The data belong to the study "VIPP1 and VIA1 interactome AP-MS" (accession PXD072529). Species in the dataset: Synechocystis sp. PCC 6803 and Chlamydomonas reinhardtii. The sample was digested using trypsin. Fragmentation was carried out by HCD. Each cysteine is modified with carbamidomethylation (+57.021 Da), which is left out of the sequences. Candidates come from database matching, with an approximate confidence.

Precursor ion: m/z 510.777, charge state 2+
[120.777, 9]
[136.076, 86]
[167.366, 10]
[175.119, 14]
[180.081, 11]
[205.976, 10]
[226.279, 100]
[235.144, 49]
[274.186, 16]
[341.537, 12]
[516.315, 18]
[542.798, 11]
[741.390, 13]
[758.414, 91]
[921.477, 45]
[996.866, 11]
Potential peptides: {"VYNQLEVR": "99%"}
Modifications: none; Chemical formula: C45H73N13O14; Monoisotopic mass: 1019.5400 Da; Intensity explained: 66%; Bonds covered: 5 of 7; Protein's organism: Chlamydomonas reinhardtii; Precursor neutral mass: 1019.539 Da; Order not fixed by the main ion series: N3-Q4, L5-E6
Ion assignments:
136.076 imm Y
175.119 y1
235.144 a2
274.186 y2
516.315 y4
741.390 y6-NH3
758.414 y6
921.477 y7